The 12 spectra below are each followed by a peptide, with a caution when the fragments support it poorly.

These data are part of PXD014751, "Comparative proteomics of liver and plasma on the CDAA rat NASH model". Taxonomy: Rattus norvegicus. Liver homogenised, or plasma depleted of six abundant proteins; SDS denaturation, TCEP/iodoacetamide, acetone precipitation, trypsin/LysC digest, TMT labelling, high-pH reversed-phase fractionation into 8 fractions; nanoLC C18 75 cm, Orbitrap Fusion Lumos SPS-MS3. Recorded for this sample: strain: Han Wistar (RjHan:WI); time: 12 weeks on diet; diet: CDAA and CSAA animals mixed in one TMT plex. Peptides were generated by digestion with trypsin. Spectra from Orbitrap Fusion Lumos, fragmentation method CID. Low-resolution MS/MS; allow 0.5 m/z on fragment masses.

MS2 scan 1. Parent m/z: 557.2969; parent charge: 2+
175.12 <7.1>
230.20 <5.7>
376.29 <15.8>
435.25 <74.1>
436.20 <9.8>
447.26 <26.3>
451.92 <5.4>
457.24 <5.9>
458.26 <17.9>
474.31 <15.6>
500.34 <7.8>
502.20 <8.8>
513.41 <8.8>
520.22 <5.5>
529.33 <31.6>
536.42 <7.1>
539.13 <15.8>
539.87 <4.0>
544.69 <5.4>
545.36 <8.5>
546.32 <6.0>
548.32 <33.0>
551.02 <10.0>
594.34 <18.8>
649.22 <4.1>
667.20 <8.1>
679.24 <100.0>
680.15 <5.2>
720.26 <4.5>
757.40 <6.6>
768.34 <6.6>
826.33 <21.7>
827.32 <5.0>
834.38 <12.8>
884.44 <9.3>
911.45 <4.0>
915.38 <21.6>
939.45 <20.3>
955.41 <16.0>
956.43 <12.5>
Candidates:
1. [TMT6plex]-GYGGDFLR [fairly confident]
Interpreted peaks: y1 175.12, y3 435.25, y3 13C 436.20, parent-H2O²⁺ 548.32, b5 679.24, b5 13C 680.15, b6 826.33, a7 911.45, b7 939.45

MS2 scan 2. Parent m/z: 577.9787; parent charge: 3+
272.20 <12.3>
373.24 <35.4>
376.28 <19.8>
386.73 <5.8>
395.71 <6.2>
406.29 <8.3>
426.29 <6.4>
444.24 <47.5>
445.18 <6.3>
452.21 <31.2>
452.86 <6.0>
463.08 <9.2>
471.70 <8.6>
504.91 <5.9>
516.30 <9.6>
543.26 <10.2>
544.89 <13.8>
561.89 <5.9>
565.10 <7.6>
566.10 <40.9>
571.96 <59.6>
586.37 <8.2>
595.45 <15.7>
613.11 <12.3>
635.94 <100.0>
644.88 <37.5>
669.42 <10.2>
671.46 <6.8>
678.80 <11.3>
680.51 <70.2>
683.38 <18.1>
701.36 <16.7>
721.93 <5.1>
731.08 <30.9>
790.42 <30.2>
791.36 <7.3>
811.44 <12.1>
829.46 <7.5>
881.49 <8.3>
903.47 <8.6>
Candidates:
1. [TMT6plex]-ALC[Carbamidomethyl]SELQGTVATPR [confident]
Interpreted peaks: y2 272.20, y3 373.24, b5²⁺ 395.71, y8-H2O²⁺ 406.29, y4-H2O 426.29, y4 444.24, y4 13C 445.18, b6²⁺ 452.21, y9²⁺ 471.70, b7²⁺ 516.30, y5 543.26, b8²⁺ 544.89, parent-H2O³⁺ 571.96, b9-H2O²⁺ 586.37, b9²⁺ 595.45, b10-H2O²⁺ 635.94, b10²⁺ 644.88, b11-H2O²⁺ 671.46, b11²⁺ 680.51, y7-H2O 683.38, y7 701.36, b12-H2O²⁺ 721.93, b12²⁺ 731.08, b5 790.42, b5 13C 791.36, y8-H2O 811.44, y8 829.46, b6 903.47

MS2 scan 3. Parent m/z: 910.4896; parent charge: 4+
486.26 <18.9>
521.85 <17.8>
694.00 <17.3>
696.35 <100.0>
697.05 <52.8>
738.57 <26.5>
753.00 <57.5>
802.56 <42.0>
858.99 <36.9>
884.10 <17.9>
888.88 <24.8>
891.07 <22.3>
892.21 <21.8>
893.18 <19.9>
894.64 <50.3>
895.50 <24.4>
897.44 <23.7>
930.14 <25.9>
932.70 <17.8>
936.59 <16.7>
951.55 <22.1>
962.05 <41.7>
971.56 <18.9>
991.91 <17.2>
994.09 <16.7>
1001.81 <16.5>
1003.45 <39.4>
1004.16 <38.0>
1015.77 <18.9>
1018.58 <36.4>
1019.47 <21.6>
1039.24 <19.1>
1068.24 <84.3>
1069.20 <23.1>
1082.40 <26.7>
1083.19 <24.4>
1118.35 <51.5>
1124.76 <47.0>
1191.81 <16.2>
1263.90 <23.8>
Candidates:
1. [TMT6plex]-LSDLQNAAAGSFASAFAALVLC[Carbamidomethyl]PTELVK[TMT6plex]C[Carbamidomethyl]R [confident]
Interpreted peaks: y9²⁺ 696.35, b13²⁺ 738.57, y10²⁺ 753.00, y11²⁺ 802.56, y12²⁺ 858.99, b16²⁺ 891.07, y13²⁺ 894.64, y14²⁺ 930.14, b18²⁺ 962.05, b7 971.56, y15²⁺ 1003.45, b19²⁺ 1018.58, y16²⁺ 1039.24, b20²⁺ 1068.24, y17²⁺ 1082.40, y18²⁺ 1118.35, b21²⁺ 1124.76, y19²⁺ 1191.81, y21²⁺ 1263.90

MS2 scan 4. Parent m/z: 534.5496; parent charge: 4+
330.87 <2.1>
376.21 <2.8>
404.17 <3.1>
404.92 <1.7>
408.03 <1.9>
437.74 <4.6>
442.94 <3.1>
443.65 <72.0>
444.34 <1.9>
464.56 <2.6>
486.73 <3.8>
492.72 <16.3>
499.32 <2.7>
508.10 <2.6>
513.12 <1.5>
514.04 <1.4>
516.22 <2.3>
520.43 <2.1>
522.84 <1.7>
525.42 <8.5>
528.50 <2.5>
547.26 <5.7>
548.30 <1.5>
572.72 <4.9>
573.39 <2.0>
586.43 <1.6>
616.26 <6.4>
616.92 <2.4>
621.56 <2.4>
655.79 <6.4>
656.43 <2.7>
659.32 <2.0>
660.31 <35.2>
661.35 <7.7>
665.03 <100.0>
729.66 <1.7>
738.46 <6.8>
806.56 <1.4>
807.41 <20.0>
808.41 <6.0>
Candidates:
1. [TMT6plex]-DAMLFPSFIHSQK[TMT6plex]R [confident]
Interpreted peaks: y9³⁺ 443.65, y10³⁺ 492.72, b3 547.26, b3 13C 548.30, y7²⁺ 572.72, y8²⁺ 616.26, y3 or b4 660.31, y9²⁺ 665.03, b5 807.41, b5 13C 808.41

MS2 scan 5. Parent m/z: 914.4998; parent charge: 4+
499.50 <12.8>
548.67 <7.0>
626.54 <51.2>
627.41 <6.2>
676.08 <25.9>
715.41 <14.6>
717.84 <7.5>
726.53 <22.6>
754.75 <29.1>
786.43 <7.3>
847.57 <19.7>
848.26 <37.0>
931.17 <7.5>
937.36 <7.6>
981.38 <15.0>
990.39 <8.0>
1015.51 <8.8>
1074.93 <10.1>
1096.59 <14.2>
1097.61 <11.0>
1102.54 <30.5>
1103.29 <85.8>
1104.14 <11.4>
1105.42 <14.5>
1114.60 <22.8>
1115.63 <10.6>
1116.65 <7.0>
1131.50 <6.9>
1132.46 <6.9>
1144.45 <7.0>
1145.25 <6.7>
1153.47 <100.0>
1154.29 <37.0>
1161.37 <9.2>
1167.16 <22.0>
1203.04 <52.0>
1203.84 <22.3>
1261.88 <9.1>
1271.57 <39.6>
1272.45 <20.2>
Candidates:
1. [TMT6plex]-IVSGEAQTVHVTPENLQDFVGK[TMT6plex]PVFTVER [fairly confident]
Interpreted peaks: b10²⁺ 626.54, b11²⁺ 676.08, b5 715.41, b12²⁺ 726.53, y11²⁺ 754.75, b6 786.43, y7 847.57, b8 1015.51, b18²⁺ 1074.93, b9-H2O 1096.59, y17²⁺ 1102.54, b9 1114.60, b9 13C 1115.63, y18²⁺ 1153.47, y19²⁺ 1203.04, y9 1261.88, y20²⁺ 1271.57

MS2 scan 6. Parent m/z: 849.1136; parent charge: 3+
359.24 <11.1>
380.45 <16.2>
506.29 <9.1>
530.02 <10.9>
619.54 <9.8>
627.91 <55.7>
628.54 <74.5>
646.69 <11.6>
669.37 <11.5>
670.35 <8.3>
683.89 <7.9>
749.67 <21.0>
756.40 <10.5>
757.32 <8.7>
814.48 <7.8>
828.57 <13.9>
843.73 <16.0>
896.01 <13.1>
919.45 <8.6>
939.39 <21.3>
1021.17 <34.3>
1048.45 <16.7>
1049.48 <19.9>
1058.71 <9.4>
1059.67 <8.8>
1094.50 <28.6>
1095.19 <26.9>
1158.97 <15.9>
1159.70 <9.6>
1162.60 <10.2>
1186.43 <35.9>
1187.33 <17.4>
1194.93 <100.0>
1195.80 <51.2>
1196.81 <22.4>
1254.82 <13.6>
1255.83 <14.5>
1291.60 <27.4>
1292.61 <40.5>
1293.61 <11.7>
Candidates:
1. [TMT6plex]-EFYSYENEPVGIENLK[TMT6plex]R [confident]
Interpreted peaks: b1 359.24, y4²⁺ 380.45, b2 506.29, y7²⁺ 530.02, y9²⁺ 627.91, b8²⁺ 646.69, b3 669.37, y11²⁺ 749.67, b4 756.40, b5 919.45, y14²⁺ 939.39, b6 1048.45, y7 1058.71, y16²⁺ 1094.50, b7 1162.60, b16²⁺ 1186.43, y9 1254.82, b8 1291.60

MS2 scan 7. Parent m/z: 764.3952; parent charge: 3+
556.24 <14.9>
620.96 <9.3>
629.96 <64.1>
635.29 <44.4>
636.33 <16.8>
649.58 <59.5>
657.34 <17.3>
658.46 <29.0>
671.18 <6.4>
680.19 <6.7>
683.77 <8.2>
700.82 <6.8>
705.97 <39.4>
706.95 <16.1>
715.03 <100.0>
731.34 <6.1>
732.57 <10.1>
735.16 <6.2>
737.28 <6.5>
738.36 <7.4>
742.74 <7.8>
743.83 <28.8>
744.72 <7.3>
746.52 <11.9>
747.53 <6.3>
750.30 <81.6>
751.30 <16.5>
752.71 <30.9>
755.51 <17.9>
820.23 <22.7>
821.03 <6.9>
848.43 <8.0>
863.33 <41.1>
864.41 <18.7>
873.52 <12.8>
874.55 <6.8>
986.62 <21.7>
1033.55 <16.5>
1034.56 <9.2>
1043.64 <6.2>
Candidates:
1. [TMT6plex]-QVTVSELGNTGILDPDTM[Oxidation]R [confident]
Interpreted peaks: b10-H2O²⁺ 620.96, b10²⁺ 629.96, y5 635.29, y5 13C 636.33, b11-H2O²⁺ 649.58, b4 657.34, b11²⁺ 658.46, y13-H2O²⁺ 700.82, b12-H2O²⁺ 705.97, b12²⁺ 715.03, y6 750.30, y6 13C 751.30, y7 863.33, y7 13C 864.41, b6 873.52, b6 13C 874.55, b7 986.62, y9 1033.55, y9 13C 1034.56, b8 1043.64

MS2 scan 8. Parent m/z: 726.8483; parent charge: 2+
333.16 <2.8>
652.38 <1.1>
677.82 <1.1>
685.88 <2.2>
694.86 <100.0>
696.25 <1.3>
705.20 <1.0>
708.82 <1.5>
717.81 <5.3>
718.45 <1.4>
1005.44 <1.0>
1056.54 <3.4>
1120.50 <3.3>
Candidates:
1. [TMT6plex]-GQSQM[Oxidation]VEDASR [tentative]
Interpreted peaks: y3 333.16, parent-H2O²⁺ 717.81, b7 1005.44, b8 1120.50

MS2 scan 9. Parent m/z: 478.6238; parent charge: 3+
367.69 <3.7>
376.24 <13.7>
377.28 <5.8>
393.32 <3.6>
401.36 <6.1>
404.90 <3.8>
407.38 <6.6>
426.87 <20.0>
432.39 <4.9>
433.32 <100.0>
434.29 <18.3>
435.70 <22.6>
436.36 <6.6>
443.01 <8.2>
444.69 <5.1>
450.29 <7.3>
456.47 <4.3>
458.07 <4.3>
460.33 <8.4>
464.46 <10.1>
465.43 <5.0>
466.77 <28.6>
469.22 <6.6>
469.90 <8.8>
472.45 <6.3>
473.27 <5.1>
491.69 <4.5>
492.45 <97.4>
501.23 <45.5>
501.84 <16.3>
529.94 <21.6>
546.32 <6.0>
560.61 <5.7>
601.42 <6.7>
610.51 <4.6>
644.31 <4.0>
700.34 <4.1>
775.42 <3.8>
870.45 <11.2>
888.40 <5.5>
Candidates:
1. [TMT6plex]-DELLTSLGK[TMT6plex] [confident]
Interpreted peaks: y5²⁺ 367.69, y1 376.24, b5²⁺ 401.36, y2 433.32, y2 13C 434.29, b6-H2O²⁺ 435.70, b6²⁺ 444.69, b7-H2O²⁺ 492.45, b7²⁺ 501.23, b8²⁺ 529.94, y3 546.32, b4 700.34, b6-H2O 870.45, b6 888.40

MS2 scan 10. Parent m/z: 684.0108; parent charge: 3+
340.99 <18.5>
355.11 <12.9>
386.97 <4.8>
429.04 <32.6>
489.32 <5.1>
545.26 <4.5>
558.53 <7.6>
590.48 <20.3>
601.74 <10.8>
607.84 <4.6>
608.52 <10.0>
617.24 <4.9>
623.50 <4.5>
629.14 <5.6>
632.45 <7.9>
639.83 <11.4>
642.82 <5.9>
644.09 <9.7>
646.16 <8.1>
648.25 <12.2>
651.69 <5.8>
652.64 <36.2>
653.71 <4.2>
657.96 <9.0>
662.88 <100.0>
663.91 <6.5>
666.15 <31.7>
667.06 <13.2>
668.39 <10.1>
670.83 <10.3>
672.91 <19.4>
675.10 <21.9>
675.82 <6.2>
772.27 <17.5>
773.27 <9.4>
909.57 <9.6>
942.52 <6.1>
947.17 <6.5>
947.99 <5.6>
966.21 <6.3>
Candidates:
1. [TMT6plex]-ERGM[Oxidation]EFLAVPSSYYR [fairly confident]
Interpreted peaks: y6²⁺ 386.97, b8²⁺ 590.48, y10²⁺ 601.74, b9²⁺ 639.83, y11²⁺ 666.15, y5 675.10, y6 772.27, y6 13C 773.27, y8 942.52

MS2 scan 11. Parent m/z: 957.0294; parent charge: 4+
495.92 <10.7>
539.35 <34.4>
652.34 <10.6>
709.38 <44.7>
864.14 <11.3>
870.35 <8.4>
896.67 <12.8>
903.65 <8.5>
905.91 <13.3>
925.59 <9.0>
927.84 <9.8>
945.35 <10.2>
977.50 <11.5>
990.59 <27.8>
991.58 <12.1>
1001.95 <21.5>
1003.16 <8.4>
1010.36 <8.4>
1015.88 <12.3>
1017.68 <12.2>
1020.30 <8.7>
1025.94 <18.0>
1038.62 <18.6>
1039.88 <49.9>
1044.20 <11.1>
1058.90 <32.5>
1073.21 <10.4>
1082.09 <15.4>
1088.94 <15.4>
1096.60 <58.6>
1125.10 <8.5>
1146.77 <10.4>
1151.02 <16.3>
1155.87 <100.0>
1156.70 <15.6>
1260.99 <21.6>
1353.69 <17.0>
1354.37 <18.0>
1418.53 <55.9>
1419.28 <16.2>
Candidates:
1. [TMT6plex]-IFQWQNVDLPGGLHQLSFPLSVEPALGIYK[TMT6plex] [fairly confident]
Interpreted peaks: y7²⁺ 495.92, y2 539.35, y3 652.34, y4 709.38, y7 990.59, y7 13C 991.58, b16²⁺ 1038.62, b17-H2O²⁺ 1073.21, b17²⁺ 1082.09, b18-H2O²⁺ 1146.77, b18²⁺ 1155.87, b20²⁺ 1260.99, b22²⁺ 1353.69, b23²⁺ 1418.53

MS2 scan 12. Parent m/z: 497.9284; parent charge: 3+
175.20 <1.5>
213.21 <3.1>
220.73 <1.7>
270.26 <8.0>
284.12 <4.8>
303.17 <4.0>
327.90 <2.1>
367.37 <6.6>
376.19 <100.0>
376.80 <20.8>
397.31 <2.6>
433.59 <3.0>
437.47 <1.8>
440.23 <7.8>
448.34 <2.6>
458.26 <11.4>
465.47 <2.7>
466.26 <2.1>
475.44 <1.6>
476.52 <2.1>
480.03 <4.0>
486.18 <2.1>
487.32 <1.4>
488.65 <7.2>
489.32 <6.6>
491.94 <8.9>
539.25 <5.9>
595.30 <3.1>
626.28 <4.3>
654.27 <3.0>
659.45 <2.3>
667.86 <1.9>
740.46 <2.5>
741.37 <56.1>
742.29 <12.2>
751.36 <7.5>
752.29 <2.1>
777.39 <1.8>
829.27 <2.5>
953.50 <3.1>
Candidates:
1. [TMT6plex]-EVPADPDVHQR [confident]
Interpreted peaks: y4²⁺ 270.26, y2 303.17, y5²⁺ 327.90, y6²⁺ 376.19, y7²⁺ 433.59, b2 458.26, parent-H2O³⁺ 491.94, y4 539.25, b9²⁺ 595.30, b4 626.28, y5 654.27, b10²⁺ 659.45, b5 741.37, b5 13C 742.29, y6 751.36, y6 13C 752.29, b7 953.50